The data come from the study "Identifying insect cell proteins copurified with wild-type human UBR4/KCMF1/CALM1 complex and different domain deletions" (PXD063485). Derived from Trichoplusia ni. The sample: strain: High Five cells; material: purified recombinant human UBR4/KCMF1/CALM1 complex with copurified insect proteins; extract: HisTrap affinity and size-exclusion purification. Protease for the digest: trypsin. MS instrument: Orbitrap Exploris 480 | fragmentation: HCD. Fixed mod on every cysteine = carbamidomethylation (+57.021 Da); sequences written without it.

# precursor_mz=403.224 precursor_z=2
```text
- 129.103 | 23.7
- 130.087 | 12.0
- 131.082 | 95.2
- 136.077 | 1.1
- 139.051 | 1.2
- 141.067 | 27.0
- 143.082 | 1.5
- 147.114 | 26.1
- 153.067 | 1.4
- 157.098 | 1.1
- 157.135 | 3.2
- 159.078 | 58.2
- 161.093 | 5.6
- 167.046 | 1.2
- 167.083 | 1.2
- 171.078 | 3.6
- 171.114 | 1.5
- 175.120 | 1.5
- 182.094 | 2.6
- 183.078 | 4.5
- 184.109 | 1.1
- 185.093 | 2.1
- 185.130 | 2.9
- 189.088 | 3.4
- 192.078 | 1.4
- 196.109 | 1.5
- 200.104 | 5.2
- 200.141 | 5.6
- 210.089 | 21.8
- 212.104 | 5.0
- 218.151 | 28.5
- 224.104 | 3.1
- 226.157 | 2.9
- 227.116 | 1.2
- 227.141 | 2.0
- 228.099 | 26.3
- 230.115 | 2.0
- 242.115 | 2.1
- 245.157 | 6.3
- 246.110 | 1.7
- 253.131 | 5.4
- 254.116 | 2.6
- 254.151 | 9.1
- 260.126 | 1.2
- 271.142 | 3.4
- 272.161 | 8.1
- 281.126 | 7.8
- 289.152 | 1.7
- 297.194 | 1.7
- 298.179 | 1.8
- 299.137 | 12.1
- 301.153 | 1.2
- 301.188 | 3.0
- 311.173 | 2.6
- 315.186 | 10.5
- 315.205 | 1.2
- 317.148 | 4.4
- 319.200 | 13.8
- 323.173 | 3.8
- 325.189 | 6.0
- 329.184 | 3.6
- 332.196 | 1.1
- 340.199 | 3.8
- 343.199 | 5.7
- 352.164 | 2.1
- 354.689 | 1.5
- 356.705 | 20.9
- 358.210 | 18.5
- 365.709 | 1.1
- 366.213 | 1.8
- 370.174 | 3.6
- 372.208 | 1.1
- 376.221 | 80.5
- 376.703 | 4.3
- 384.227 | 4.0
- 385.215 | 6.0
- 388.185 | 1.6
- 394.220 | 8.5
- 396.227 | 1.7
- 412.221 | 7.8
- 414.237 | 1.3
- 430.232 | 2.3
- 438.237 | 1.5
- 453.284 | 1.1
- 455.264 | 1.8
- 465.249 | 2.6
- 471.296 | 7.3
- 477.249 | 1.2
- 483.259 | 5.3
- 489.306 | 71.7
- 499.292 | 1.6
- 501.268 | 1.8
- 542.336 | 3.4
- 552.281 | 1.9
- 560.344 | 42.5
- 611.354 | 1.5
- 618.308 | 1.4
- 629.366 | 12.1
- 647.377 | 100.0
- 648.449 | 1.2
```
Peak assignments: y1 +K = 147.114, y2 +A = 218.151, y3 +T = 319.200, y4 +G = 376.221, y5 +I = 489.306, y5^2+ = 245.157, y6 +A = 560.344, y7 +S = 647.377, b2 +GT = 159.078, b3 +S = 246.110, b4 +A = 317.148, b5 +I = 430.232, y1-18 = 129.103, y1-17 = 130.087, y2-18 = 200.141, y3-18 = 301.188, y4-18 = 358.210, y5-18 = 471.296, y6-18 = 542.336, y6-17^2+ = 272.161, y7-18 = 629.366, y7-18^2+ = 315.186, y8-18^2+ = 365.709, b2-18 = 141.067, b3-18 = 228.099, b4-18 = 299.137, b5-18 = 412.221, a2 = 131.082, a4 = 289.152, prec-18^2+ = 394.220, internal AI-28 = 157.135, internal TS-28 = 161.093, internal TS-18 = 171.078, internal IG = 171.114, internal AI = 185.130, internal TS = 189.088, internal GTA-18 = 212.104, internal GTA = 230.115, internal TSA-18 = 242.115, internal TSA = 260.126, internal SAIG = 329.184, internal AIGT = 343.199
First choice: GTSAIGTAK (near certain)
PTMs: none
Chemical formula: C33H60N10O13
Calculated monoisotopic mass: 804.4341 Da
Measured neutral mass: 804.433 Da
Order not shown by the fragments: G1-T2